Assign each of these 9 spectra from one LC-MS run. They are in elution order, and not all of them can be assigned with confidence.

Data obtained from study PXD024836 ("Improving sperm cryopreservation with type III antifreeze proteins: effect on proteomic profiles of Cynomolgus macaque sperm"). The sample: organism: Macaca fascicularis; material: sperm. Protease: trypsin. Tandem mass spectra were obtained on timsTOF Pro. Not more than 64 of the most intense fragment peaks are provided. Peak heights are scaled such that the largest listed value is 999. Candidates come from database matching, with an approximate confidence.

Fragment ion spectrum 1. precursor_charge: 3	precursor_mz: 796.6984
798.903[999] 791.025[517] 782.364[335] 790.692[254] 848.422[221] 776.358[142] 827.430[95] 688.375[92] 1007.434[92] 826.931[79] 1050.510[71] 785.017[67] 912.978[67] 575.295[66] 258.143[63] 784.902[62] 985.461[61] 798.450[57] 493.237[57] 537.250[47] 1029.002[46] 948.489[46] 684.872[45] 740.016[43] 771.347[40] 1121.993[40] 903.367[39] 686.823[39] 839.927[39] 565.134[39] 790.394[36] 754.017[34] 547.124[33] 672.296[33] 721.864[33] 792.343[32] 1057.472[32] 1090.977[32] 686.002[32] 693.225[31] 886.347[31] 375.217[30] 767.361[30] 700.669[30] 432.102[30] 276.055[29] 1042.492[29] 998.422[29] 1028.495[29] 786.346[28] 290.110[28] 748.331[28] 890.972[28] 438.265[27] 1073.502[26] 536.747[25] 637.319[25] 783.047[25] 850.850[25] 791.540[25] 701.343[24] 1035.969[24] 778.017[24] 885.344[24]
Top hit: EC(+57.02)C(+57.02)DKPLLEK(+43.01)SHC(+57.02)IAEVEK
Reliability: 90%
Modified residues: carbamidomethylation on C2, carbamidomethylation on C3, carbamylation on K10 and carbamidomethylation on C13
Calculated monoisotopic mass: 2387.0920 Da
Intensity explained: 38%
Peaks accounted for: 375.22: y3; 575.30: y5; 688.38: y6; 848.42: y7; 985.46: y8; 493.24: y8++; 536.75: y9++; 686.82: y11++; 565.13: b4; 693.23: b5; 903.37: b7; 850.85: b13++; 1007.43: b16++; 258.14: y2-H2O; 839.93: y14-NH3++; 432.10: b3-H2O; 547.12: b4-H2O; 885.34: b7-H2O; 886.35: b7-NH3; 998.42: b16-H2O++; 790.69: precursor-H2O+++; 791.03: precursor-NH3+++

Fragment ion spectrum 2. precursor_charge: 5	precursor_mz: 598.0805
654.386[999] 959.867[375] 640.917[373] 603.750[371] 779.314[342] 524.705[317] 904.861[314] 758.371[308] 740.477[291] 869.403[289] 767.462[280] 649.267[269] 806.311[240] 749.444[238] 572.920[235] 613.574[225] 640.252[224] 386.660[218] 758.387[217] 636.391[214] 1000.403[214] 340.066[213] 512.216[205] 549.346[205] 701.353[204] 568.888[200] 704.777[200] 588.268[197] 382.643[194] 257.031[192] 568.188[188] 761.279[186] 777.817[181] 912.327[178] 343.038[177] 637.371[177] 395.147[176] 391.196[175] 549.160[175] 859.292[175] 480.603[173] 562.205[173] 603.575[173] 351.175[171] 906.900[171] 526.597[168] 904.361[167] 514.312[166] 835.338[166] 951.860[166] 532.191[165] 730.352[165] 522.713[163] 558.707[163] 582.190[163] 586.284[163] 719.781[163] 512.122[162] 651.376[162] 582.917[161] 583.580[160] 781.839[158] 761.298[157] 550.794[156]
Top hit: IRPISSIGQVQSYMEHHC(+57.02)N(+0.98)NSTDRR
Reliability: 30%
Competing matches: IRPISSIGQVQSYMEHHC(+57.02)NN(+0.98)STDRR - 25%; none of these - 45%
Peaks accounted for for the leading candidate: 512.22: y8++; 649.27: y10++; 779.31: y12++; 904.36: y14++; 654.39: b6; 767.46: b7; 730.35: y6-H2O; 959.87: y15-NH3++; 549.35: b5-H2O; 637.37: b6-NH3; 904.86: y14++ M+1

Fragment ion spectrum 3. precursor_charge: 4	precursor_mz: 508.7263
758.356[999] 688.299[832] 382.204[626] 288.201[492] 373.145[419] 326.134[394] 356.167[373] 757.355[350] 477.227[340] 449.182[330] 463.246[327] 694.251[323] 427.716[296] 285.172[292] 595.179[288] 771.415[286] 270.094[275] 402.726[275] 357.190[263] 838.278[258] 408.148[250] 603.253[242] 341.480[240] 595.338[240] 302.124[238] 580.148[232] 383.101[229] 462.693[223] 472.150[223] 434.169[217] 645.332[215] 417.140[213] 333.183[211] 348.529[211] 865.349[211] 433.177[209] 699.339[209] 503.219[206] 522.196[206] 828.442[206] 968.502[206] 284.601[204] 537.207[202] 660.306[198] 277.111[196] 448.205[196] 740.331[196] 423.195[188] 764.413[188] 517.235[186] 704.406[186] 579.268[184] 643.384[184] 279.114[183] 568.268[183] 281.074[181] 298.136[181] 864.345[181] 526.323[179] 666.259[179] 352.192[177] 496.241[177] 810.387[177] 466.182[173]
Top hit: HC(+57.02)HC(+57.02)VLGWQPPT(-18.01)C(+57.02)ELR
Reliability: 20%
Competing matches: HC(+57.02)HC(+57.02)VLGWQPPTC(+57.02)E(-18.01)LR - 20%; none of these - 60%
Peaks accounted for for the leading candidate: 288.20: y2; 660.31: y5; 757.36: y6; 427.72: y7++; 595.18: b4; 694.25: b5; 864.35: b7; 740.33: y6-NH3; 417.14: b3-H2O; 270.09: a2

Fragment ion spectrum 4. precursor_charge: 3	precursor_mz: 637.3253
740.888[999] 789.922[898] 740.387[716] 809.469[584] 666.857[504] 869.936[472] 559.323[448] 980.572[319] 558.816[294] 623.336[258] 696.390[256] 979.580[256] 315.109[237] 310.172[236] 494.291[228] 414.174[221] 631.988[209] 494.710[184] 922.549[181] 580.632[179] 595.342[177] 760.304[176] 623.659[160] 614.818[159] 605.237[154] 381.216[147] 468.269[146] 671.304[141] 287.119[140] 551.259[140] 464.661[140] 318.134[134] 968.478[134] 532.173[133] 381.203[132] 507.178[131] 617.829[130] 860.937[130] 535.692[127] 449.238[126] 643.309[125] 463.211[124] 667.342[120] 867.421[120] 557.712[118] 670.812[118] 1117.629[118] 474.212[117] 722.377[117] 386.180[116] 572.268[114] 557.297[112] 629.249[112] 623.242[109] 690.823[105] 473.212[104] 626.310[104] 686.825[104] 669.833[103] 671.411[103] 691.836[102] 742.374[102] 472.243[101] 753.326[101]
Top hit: K(+43.01)C(+57.02)VFSEHGLLTTIAYK
Reliability: 80%
Competing matches: (+43.01)-KC(+57.02)VFSEHGLLTTIAYK - 5%
Peaks accounted for for the leading candidate: 310.17: y2; 381.22: y3; 494.29: y4; 595.34: y5; 696.39: y6; 809.47: y7; 922.55: y8; 979.58: y9; 558.82: y10++; 623.34: y11++; 666.86: y12++; 740.39: y13++; 789.92: y14++; 869.94: y15++; 494.71: b8++; 551.26: b9++; 614.82: y11-NH3++; 860.94: y15-H2O++; 315.11: b2-NH3; 414.17: b3-NH3; 449.24: int TIAY; 463.21: int VFSE; 740.89: y13++ M+1

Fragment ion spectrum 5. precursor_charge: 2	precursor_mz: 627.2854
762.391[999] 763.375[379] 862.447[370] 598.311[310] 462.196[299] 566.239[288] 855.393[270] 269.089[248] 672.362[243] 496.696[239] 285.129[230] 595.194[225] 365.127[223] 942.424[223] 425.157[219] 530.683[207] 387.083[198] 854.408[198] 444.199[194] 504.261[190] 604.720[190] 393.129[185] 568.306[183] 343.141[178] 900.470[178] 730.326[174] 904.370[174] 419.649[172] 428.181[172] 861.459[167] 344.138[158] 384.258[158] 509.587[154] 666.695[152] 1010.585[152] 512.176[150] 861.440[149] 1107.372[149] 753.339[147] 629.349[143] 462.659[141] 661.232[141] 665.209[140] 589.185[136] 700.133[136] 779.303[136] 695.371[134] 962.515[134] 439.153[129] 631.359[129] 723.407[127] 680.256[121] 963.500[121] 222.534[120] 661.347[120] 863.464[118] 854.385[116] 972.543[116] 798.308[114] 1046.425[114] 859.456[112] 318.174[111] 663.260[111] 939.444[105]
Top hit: MC(+57.02)TVTC(+57.02)GIGVR
Reliability: 75%
Competing matches: none of these - 25%
Peaks accounted for: 661.35: y6; 762.39: y7; 861.46: y8; 962.52: y9; 393.13: b3; 365.13: a3

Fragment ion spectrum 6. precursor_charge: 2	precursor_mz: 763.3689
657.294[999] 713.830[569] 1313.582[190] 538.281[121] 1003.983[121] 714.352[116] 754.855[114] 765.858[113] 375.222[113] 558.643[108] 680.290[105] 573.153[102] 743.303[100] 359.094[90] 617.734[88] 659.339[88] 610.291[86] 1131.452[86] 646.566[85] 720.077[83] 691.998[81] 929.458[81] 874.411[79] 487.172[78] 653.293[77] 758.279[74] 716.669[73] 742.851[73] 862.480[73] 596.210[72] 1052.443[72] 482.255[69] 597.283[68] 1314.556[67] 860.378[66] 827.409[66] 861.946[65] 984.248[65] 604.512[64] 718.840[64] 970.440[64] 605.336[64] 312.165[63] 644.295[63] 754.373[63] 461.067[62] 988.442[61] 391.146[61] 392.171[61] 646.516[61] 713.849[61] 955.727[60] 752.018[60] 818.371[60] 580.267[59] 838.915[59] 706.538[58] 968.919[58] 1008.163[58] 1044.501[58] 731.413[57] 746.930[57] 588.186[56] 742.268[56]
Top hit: VLGT(-18.01)EDLYDYIDK
Reliability: 50%
Competing matches: VLGTE(-18.01)DLYDYIDK - 25%; VLGTED(-18.01)LYDYIDK - 10%
Peaks accounted for for the leading candidate: 375.22: y3; 538.28: y4; 929.46: y7; 1313.58: y11; 657.29: y11++; 713.83: y12++; 482.26: b5; 597.28: b6; 970.44: b9-H2O; 754.37: precursor-H2O++; 754.86: precursor-NH3++

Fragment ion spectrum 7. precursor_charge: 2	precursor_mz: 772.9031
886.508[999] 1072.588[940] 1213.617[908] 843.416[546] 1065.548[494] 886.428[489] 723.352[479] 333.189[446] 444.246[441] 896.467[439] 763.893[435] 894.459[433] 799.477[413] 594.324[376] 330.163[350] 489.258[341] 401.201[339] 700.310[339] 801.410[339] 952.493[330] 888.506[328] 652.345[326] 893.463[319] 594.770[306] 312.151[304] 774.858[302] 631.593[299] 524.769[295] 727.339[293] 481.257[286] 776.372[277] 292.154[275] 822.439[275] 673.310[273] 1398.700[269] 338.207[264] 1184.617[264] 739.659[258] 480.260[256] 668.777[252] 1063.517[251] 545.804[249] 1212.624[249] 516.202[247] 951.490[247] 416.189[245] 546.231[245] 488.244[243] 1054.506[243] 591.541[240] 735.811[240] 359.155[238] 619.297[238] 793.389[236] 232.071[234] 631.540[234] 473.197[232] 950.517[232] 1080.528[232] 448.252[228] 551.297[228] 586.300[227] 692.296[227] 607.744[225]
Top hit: unidentified

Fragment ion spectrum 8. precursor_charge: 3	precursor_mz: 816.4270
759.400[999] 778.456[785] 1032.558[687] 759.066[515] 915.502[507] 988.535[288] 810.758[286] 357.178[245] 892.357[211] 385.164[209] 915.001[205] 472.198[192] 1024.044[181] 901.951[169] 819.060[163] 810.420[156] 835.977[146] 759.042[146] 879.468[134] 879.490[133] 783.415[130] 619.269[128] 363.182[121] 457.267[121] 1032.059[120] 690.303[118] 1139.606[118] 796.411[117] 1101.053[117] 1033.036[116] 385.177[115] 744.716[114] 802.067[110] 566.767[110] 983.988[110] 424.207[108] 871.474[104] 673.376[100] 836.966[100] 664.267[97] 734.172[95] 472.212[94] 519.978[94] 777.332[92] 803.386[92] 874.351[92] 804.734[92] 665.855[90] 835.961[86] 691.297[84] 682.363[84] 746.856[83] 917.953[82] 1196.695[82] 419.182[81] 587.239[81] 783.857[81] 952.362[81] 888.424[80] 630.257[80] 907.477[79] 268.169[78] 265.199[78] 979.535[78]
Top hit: T(-18.01)ATESFASDPILYRPVAVALDTK
Reliability: 15%
Competing matches: TAT(-18.01)ESFASDPILYRPVAVALDTK - 15%; TATE(-18.01)SFASDPILYRPVAVALDTK - 10%; none of these - 60%
Peaks accounted for for the leading candidate: 363.18: y3; 457.27: y9++; 673.38: y12++; 778.46: y14++; 835.98: y15++; 879.49: y16++; 915.00: y17++; 988.54: y18++; 1032.06: y19++; 385.16: b4; 472.20: b5; 619.27: b6; 690.30: b7; 777.33: b8; 892.36: b9; 979.54: y18-H2O++; 874.35: b9-H2O; 810.42: precursor-H2O+++; 810.76: precursor-NH3+++

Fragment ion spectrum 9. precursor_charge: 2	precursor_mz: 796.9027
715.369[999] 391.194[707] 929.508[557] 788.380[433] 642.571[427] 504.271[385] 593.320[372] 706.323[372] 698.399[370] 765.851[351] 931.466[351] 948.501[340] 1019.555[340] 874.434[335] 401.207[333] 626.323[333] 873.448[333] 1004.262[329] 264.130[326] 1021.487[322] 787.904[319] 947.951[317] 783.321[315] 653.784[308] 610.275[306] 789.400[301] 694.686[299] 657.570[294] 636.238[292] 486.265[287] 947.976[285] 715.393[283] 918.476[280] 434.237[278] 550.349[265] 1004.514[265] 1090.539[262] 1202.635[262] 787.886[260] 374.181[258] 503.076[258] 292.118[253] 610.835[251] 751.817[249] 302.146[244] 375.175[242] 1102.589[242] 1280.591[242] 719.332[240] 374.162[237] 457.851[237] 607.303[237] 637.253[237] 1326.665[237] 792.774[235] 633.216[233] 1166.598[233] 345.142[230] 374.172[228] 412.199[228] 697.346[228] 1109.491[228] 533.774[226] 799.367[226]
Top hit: QYVLC(+57.02)TLPHITTF
Reliability: 35%
Competing matches: none of these - 65%
Peaks accounted for: 715.37: y6; 929.51: y8; 1202.64: y10; 391.19: b3; 504.27: b4; 1326.67: b11; 374.17: b3-NH3; 486.27: b4-H2O; 264.13: a2; 787.90: precursor-H2O++; 788.38: precursor-NH3++